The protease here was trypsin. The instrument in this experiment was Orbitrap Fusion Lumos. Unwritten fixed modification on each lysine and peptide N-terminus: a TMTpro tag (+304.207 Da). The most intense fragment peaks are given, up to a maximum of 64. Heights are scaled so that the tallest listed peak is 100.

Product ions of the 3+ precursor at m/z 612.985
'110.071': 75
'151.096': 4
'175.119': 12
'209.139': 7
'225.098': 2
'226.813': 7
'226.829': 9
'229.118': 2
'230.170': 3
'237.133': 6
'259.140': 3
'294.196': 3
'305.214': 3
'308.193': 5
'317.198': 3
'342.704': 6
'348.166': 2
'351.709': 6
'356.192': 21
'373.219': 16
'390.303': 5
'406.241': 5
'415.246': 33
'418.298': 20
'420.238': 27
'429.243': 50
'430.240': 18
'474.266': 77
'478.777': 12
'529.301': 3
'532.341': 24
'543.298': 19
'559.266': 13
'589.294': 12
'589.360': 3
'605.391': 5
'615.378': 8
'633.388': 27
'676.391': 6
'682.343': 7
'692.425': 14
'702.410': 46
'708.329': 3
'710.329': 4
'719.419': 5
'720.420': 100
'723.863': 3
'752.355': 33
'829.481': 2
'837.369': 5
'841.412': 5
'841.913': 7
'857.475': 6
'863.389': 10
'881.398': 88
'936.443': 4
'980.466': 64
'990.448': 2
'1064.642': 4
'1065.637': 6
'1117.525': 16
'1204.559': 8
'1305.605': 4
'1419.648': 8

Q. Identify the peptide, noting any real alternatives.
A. INTSHVEYDTPTR (0.99)

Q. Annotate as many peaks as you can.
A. 720.420 (b4+), 881.398 (y7+), 474.266 (y4+), 110.071 (imm H), 980.466 (y8+), 429.243 (b5++), 702.410 (b4-H2O+), 752.355 (y6+), 633.388 (b3+), 420.238 (b5-H2O++), 532.341 (b2+), 356.192 (y3-NH3+), 418.298 (b1+), 543.298 (b7++), 1117.525 (y9+), 373.219 (y3+), 692.425 (a4+), 559.266 (y9++), 478.777 (b6++), 589.294 (y5+), 175.119 (y1+), 863.389 (y7-H2O+), 1419.648 (y12+), 1204.559 (y10+), 615.378 (b3-H2O+), 682.343 (b9++), 209.139 (int. HV-CO), 857.475 (b5+), 237.133 (int. HV), 605.391 (a3+), 390.303 (a1+), 1305.605 (y11+), 710.329 (y12++), 259.140 (y2-NH3+), 723.863 (b10-H2O++), 305.214 (intact tag), 229.118 (int. VE), 225.098 (int. SH), 829.481 (a5+)